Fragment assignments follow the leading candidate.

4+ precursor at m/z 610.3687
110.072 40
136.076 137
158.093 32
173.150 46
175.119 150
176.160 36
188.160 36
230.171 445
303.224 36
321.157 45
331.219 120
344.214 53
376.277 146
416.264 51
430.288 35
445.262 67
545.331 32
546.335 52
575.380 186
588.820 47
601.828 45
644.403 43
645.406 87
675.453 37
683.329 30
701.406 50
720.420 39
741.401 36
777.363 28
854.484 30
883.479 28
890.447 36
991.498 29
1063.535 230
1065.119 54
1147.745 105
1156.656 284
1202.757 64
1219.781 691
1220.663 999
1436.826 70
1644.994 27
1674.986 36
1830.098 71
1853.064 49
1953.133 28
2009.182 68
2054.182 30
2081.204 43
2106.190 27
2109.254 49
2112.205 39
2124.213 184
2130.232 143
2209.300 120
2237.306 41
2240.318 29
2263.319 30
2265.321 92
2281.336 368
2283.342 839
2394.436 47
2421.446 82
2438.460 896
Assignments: 376.277: y1, 1436.826: y9, 2009.182: y13, 331.219: b1, 430.288: b2, 303.224: a1, 2438.460: prec, 230.171: intact tag
First choice: [+229.1629]-TVSAGK[+229.1629]GSATSNWK[+229.1629]K[+229.1629] [0.90]
Modifications: a TMT 6/10/11-plex tag on the N-terminus, a TMT 6/10/11-plex tag on K6, a TMT 6/10/11-plex tag on K14 and a TMT 6/10/11-plex tag on K15
Chemical formula: C97[13C]16H188N24[15N]4O30
Monoisotopic mass: 2437.4464 Da
Mass error: -0.3 ppm
Bond coverage: 4 of 14
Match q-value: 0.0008
Stretches of unproven order: S3-K6, G7-K14

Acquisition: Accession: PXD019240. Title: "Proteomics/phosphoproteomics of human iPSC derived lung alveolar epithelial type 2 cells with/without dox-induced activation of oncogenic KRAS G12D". The biological source of the sample is Homo sapiens. Protein digestion was performed with trypsin. Spectrometer: Q Exactive HF-X. Note that fragments of known charge are reported as if singly charged.